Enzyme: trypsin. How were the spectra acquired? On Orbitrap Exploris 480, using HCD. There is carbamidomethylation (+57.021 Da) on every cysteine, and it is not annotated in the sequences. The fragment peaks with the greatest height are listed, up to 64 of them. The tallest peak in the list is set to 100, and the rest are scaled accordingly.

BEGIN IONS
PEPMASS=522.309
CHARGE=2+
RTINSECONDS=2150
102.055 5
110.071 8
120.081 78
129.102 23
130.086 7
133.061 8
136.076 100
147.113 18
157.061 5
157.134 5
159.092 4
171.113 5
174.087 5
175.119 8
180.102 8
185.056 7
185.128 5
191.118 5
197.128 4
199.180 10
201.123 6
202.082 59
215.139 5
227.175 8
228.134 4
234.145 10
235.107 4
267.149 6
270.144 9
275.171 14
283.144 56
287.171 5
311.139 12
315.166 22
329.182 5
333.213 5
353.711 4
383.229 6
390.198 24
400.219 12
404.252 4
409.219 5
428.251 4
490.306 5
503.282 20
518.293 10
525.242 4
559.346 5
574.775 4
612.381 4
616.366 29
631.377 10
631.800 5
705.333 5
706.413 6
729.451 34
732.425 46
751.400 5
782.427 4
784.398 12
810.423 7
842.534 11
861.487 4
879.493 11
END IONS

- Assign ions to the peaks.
  147.113 = y(1) +K, 275.171 = y(3) +GA, 390.198 = y(4) +N(+0.98), 503.282 = y(5) +I, 616.366 = y(6) +I, 729.451 = y(7) +L, 842.534 = y(8) +I, 202.082 = b(2) +SN, 315.166 = b(3) +I, 428.251 = b(4) +L, 129.102 = y(1)-H2O, 130.086 = y(1)-NH3, 201.123 = y(2)-NH3, 185.056 = b(2)-NH3, 879.493 = b(9)-H2O, 174.087 = a(2), 287.171 = a(3)

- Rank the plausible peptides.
  SNILIIN(+0.98)GAK
P(correct): 0.99
Other candidates: none